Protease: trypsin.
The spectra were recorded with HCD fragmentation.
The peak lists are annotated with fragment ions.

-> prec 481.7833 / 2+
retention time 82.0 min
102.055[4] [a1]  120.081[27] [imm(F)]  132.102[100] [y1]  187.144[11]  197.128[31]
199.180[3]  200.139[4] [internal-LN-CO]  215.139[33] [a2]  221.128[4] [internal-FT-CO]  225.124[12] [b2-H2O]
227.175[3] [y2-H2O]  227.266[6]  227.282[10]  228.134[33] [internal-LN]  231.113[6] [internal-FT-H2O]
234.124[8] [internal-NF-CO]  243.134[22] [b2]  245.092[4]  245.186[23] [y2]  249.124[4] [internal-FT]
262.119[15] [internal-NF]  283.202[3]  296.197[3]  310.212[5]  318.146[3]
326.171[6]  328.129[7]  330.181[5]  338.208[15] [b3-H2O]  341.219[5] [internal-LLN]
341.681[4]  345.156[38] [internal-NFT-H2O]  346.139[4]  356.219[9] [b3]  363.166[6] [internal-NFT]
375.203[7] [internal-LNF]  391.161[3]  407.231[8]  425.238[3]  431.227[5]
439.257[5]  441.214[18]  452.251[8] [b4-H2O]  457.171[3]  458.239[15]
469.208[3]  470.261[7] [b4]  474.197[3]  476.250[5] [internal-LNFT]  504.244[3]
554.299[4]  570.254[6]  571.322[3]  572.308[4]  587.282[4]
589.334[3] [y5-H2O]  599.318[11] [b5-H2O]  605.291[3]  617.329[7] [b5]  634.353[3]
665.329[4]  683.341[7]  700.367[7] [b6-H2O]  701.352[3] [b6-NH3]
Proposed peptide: ELLNFTLL
Estimated confidence: very strong, 99%
Not ruled out: -
Molecular formula: C46H75N9O13; Monoisotopic mass: 961.5484 Da; Mass error: +3.8 ppm; Explained intensity: 67%; Bond coverage: 6 of 7; Termini: one end was not made by the enzyme; Order taken from the database: E1-L2